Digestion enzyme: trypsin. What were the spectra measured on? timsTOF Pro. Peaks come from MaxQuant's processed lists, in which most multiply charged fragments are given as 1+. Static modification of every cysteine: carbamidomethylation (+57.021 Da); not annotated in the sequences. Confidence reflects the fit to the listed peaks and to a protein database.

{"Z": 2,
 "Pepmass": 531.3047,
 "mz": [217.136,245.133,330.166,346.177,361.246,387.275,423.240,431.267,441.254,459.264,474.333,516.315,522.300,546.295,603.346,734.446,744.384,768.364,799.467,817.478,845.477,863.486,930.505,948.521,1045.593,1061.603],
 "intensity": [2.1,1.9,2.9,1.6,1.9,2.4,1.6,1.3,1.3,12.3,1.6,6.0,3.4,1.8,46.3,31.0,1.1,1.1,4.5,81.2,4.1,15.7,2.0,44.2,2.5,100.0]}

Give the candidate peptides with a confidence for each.
IMK[+86.0368]SEVLR, highly likely

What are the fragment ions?
precursor (1061.603); y6 (817.478); y5 (603.346); y7 (948.521); b3 (459.264); y4 (516.315); y6-H2O (799.467); precursor-H2O^2 (522.300); y3 (387.275); a2 (217.136); y7-H2O (930.505); b2 (245.133); b4 (546.295); a3 (431.267); b3-H2O (441.254)

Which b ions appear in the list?
b2, b3 and b4.

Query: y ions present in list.
y3, y4, y5, y6 and y7.